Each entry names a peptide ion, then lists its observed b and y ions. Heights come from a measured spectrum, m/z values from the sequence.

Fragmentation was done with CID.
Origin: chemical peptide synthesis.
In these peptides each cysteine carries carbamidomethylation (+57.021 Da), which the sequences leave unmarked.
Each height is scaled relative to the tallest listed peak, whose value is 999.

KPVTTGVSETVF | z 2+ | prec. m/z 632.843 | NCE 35
265.155 66 (y2)
325.223 92 (b3)
366.202 13 (y3)
426.271 66 (b4)
500.769 223 (b10^2)
527.319 237 (b5)
550.303 999 (b11^2)
582.277 53 (y5)
584.340 26 (b6)
683.409 223 (b7)
738.367 13 (y7)
770.441 39 (b8)
839.415 13 (y8)
899.483 118 (b9)
940.462 53 (y9)
1000.531 355 (b10)
1099.599 276 (b11)

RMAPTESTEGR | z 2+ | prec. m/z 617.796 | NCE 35
175.119 22 (y1)
232.140 565 (y2)
288.149 43 (b2)
359.186 109 (b3)
438.707 22 (y8^2)
462.231 65 (y4)
474.225 43 (y9^2)
539.745 152 (y10^2)
549.263 478 (y5)
557.286 174 (b5)
678.305 43 (y6)
686.329 521 (b6)
773.361 87 (b7)
874.409 130 (b8)
876.406 239 (y8)
947.443 217 (y9)
1003.451 999 (b9)
1060.473 152 (b10)
1078.483 369 (y10)

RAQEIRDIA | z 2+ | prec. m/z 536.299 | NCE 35
228.146 10 (b2)
356.204 40 (b3)
377.720 130 (b6^2)
435.233 999 (b7^2)
458.248 20 (y8^2)
474.267 10 (y4)
485.247 370 (b4)
491.775 80 (b8^2)
587.351 380 (y5)
598.331 90 (b5)
716.394 20 (y6)
844.452 30 (y7)
915.489 60 (y8)

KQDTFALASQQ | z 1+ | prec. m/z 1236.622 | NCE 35
372.188 20 (b3)
433.204 20 (y4)
473.235 20 (b4)
546.288 80 (y5)
617.325 40 (y6)
620.304 90 (b5)
691.341 210 (b6)
764.394 70 (y7)
804.425 509 (b7)
865.441 60 (y8)
875.462 909 (b8)
962.494 460 (b9)
980.468 20 (y9)
1090.553 999 (b10)
1108.527 150 (y10)

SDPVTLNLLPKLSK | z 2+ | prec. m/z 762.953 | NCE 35
300.119 10 (b3)
347.229 20 (y3)
399.187 20 (b4)
500.235 30 (b5)
563.863 40 (y10^2)
572.377 260 (y5)
613.319 30 (b6)
661.924 999 (y12^2)
685.461 100 (y6)
719.437 10 (y13^2)
727.362 20 (b7)
798.545 60 (y7)
840.446 50 (b8)
912.588 160 (y8)
953.530 100 (b9)
1025.672 80 (y9)
1126.719 130 (y10)
1291.762 30 (b12)
1378.794 10 (b13)

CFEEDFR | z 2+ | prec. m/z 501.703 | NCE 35
175.119 90 (y1)
308.106 230 (b2)
322.187 999 (y2)
348.153 20 (y5^2)
421.688 30 (y6^2)
437.214 370 (y3)
566.192 340 (b4)
681.218 569 (b5)
695.299 849 (y5)
828.287 20 (b6)
842.368 60 (y6)

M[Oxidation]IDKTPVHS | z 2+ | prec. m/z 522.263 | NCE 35
243.109 176 (y2)
261.127 88 (b2)
270.642 22 (y5^2)
376.154 77 (b3)
392.203 22 (y7^2)
439.230 132 (y4)
469.742 999 (b8^2)
504.249 220 (b4)
540.278 77 (y5)
605.296 88 (b5)
668.373 77 (y6)
783.400 252 (y7)
801.417 417 (b7)

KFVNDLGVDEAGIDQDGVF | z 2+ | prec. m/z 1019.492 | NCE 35
375.239 40 (b3)
437.203 20 (y4)
489.282 30 (b4)
565.262 80 (y5)
604.309 140 (b5)
679.851 20 (b13^2)
680.289 190 (y6)
717.393 360 (b6)
737.365 30 (b14^2)
774.414 140 (b7)
793.373 60 (y7)
801.394 40 (b15^2)
850.394 260 (y8)
858.907 210 (b16^2)
873.483 809 (b8)
887.418 300 (b17^2)
921.431 250 (y9)
936.952 969 (b18^2)
988.510 320 (b9)
1050.474 100 (y10)
1117.552 390 (b10)
1165.501 380 (y11)
1188.589 629 (b11)
1245.611 120 (b12)
1264.569 60 (y12)
1321.591 360 (y13)
1358.695 999 (b13)
1434.675 130 (y14)
1473.722 220 (b14)
1549.702 40 (y15)
1601.781 140 (b15)
1663.745 70 (y16)
1716.807 40 (b16)
1762.813 20 (y17)
1773.829 20 (b17)

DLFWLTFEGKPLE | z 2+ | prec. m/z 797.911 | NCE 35
261.145 30 (y2)
358.197 679 (y3)
376.187 100 (b3)
486.292 210 (y4)
517.282 30 (y9^2)
543.314 480 (y5)
562.266 150 (b4)
610.322 50 (y10^2)
619.316 20 (b10^2)
667.843 110 (b11^2)
672.356 250 (y6)
675.350 380 (b5)
683.856 190 (y11^2)
724.385 130 (b12^2)
740.398 20 (y12^2)
776.398 210 (b6)
819.425 320 (y7)
920.472 569 (y8)
923.466 130 (b7)
1033.556 330 (y9)
1052.509 480 (b8)
1109.530 280 (b9)
1219.636 220 (y10)
1237.625 999 (b10)
1366.704 20 (y11)
1447.762 90 (b12)